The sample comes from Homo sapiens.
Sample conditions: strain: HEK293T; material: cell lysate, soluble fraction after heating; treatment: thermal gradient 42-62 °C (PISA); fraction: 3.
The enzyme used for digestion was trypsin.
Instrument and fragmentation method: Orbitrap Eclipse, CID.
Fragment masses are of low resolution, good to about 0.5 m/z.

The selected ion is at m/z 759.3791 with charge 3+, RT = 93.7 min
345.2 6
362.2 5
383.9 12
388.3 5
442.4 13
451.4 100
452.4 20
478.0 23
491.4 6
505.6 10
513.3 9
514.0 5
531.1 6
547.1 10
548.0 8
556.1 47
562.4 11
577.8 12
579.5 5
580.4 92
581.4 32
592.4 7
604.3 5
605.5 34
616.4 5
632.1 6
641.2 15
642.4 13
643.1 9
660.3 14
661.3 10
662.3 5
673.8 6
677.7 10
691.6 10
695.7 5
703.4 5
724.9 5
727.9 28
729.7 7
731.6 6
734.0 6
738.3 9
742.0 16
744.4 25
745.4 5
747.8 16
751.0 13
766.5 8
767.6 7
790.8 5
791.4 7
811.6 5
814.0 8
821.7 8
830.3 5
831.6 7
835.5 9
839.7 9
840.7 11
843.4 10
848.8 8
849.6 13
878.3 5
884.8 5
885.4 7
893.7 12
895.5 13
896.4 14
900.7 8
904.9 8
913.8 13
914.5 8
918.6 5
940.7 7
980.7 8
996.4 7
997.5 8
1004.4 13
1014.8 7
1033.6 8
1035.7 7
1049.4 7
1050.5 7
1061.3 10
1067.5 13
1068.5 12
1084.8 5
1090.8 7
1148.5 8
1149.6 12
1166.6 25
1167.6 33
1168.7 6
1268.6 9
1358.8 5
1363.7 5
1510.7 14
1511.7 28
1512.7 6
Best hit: TFLETSTDTAVTNEWEK[+304.2071], probability 99%
Modifications: a TMTpro tag on K17; Chemical formula: C94[13C]7H155N21[15N]2O36; Precursor mass error: -1.1 ppm; Intensity explained: 42%; Bond coverage: 10 of 16; Protein match: Band 4.1-like protein 3 (EPB41L3, Q9Y2J2); Residues: 741-757; Species: Homo sapiens; Order not fixed by the main ion series: T1-L3, S6-T9, T12-N13
Peak labels: 451.4 (y1); 580.4 (y2); 556.1 (y6++); 605.5 (y7++); 581.4 (y2 isotope); 1166.6 (b11); 452.4 (y1 isotope); 641.2 (y8++); 1510.7 (b14); 895.5 (y4); 1067.5 (b10); 913.8 (b16++); 383.9 (y3++); 893.7 (y13++); 562.4 (y2-H2O); 691.6 (y9++ or b13++); 1148.5 (b11-H2O); 848.8 (b15++); 766.5 (y3); 996.4 (b9); 592.4 (b5); 491.4 (b4); 362.2 (b3)